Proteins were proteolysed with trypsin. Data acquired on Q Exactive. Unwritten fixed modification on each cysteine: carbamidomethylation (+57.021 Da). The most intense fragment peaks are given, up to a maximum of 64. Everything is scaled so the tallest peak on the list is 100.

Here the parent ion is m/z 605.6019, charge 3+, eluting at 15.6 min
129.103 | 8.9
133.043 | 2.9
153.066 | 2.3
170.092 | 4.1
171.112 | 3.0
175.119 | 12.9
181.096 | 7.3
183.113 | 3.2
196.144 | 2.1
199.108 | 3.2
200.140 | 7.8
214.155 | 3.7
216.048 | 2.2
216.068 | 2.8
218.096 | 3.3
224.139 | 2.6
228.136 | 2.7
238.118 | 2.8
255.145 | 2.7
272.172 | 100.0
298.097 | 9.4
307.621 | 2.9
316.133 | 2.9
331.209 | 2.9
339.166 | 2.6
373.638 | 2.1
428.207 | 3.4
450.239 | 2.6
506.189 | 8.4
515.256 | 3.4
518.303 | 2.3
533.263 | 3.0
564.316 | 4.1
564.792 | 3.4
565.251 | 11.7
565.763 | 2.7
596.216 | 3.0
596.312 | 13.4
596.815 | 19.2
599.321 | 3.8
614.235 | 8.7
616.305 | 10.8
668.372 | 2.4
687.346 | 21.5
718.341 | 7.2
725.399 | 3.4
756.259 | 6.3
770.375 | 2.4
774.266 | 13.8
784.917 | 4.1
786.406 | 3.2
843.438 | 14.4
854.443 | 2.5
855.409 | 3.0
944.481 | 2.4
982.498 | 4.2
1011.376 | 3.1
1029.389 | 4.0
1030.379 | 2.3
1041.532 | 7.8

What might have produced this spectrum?
CHTNTCPTGVATQDPR [99%]

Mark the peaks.
272.17: y2
687.35: y6
843.44: y8
774.27: b6
175.12: y1
616.31: y5
298.10: b2
614.24: b5
506.19: b9-H2O++
1041.53: y10
181.10: int. PT-H2O
756.26: b6-H2O
1029.39: b9
515.26: y4
199.11: int. PT
786.41: y7
1011.38: b9-H2O
171.11: int. VA
307.62: b5++
133.04: a1
255.15: y2-NH3
944.48: y9
Looks chimeric with: QVQEFKGM[Oxidation]VK [z=2] - b2 228.14, y4 450.24, y6 725.40, y7 854.44, y8 982.50